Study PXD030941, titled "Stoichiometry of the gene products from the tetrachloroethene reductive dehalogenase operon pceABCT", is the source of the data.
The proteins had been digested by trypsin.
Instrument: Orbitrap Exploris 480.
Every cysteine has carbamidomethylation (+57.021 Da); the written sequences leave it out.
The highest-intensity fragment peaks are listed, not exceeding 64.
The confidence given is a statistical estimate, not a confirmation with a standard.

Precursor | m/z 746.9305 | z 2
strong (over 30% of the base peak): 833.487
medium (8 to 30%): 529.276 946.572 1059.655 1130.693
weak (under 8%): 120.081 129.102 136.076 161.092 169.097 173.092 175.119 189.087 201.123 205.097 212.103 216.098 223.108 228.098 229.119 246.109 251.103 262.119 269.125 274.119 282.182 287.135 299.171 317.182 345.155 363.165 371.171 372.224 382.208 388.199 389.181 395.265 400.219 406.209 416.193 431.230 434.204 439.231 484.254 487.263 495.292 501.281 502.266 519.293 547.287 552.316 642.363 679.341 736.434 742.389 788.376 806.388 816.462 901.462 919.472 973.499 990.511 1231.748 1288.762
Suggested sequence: FGGTALIPAIITYR (prob. 99%)
Calculated mass: 1491.8449 Da; Precursor error: +1.0 ppm; Matched intensity: 77%; Backbone bonds with an ion: 10 of 13; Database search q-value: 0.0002; Measured neutral mass: 1491.846 Da
Ions assigned: y1+ (175.119), y3+ (439.231), y4+ (552.316), y6+ (736.434), y7+ (833.487), y8+ (946.572), y9+ (1059.655), y10+ (1130.693), y11+ (1231.748), y12+ (1288.762), b2+ (205.097), b3+ (262.119), b4+ (363.165), b5+ (434.204), b6+ (547.287), y7-NH3+ (816.462), b4-H2O+ (345.155), b5-H2O+ (416.193), b6-H2O+ (529.276), b7-H2O+ (642.363), a5+ (406.209), a6+ (519.293), PA internal (169.097), TA internal (173.092), GGT internal (216.098), IPA internal (282.182), GGTA internal (287.135), ALIP internal (395.265), imm F (120.081), imm Y (136.076)